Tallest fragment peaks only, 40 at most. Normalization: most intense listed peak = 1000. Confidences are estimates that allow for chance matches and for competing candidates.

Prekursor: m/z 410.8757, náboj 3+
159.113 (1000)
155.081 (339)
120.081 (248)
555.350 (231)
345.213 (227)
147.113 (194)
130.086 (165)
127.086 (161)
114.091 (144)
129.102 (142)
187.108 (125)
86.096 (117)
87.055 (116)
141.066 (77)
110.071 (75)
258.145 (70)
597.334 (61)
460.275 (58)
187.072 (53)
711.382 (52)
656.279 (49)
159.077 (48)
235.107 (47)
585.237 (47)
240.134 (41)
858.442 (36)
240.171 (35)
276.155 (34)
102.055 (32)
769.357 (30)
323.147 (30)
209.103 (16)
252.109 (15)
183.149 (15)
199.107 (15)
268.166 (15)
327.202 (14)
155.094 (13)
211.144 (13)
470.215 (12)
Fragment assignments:
86.096	immonium L/I
87.055	immonium N
102.055	immonium E
110.071	immonium H
120.081	immonium F
129.102	y1-18
130.086	y1-17
147.113	y1
159.077	int. AD-28
159.113	a2
187.072	int. AD
187.108	b2
209.103	int. HA
240.134	b3-18
252.109	int. NH
258.145	b3
276.155	y2
323.147	int. NHA
460.275	y4
470.215	int. FNHA
597.334	y5
711.382	y6
858.442	y7
Leading candidate: SVADFNHALEK 0.99
Calculated mass: 1229.6041 Da
Matched intensity: 65%
Bond coverage: 8 of 10
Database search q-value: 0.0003
Order not shown by the fragments: S1-V2, A8-L9

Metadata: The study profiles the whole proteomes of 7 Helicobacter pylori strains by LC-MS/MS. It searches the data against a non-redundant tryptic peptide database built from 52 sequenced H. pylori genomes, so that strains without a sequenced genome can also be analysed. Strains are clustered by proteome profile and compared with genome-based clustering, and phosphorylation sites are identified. Recorded for this sample: organism: Helicobacter pylori. Protease: trypsin.